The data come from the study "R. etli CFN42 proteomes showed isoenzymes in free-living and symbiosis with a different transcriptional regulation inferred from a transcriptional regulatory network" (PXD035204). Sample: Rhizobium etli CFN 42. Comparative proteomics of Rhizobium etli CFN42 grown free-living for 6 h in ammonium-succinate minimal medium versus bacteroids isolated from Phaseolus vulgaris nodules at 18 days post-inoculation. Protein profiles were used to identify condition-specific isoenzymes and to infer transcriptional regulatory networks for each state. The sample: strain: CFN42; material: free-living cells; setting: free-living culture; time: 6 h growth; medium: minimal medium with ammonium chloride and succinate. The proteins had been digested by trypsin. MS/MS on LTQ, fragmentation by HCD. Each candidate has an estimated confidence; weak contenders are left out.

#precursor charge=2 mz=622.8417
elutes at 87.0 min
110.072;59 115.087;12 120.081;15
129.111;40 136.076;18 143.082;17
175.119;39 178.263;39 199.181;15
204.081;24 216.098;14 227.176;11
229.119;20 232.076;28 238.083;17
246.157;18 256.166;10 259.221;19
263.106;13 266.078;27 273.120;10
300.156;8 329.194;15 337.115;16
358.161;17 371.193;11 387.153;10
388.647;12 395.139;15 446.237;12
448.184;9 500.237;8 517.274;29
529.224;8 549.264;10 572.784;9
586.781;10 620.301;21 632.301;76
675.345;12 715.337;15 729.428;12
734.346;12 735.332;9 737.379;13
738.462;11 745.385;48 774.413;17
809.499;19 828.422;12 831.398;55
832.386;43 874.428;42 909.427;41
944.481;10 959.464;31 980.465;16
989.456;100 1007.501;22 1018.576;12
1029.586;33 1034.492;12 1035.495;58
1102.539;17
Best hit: SQGYASILLHR, probability 90%
Mods: none; Chemical formula: C55H89N17O16; Precursor error: +1.2 ppm; Bonds covered: 5 of 10; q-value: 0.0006; Protein: Phosphoglycerate mutase protein (RHE_CH02353, Q2K7Q3); Species: Rhizobium etli; Residues the ladder does not order: S1-Q2, S6-H10
Fragment annotation:
| m/z | ion |
|---|---|
| 110.072 | H immonium |
| 136.076 | Y immonium |
| 175.119 | y1 |
| 216.098 | b2 |
| 273.120 | b3 |
| 738.462 | y6 |
| 809.499 | y7 |
| 1029.586 | y9 |
Probably co-isolated: AALDEIDAAEAR (2+), giving b2 143.082, y2 246.157, b3 256.166, b4 371.193, y4 446.237, b5 500.237, y5 517.274, y6 632.301, y7 745.385, y8 874.428, y9 989.456, y10 1102.539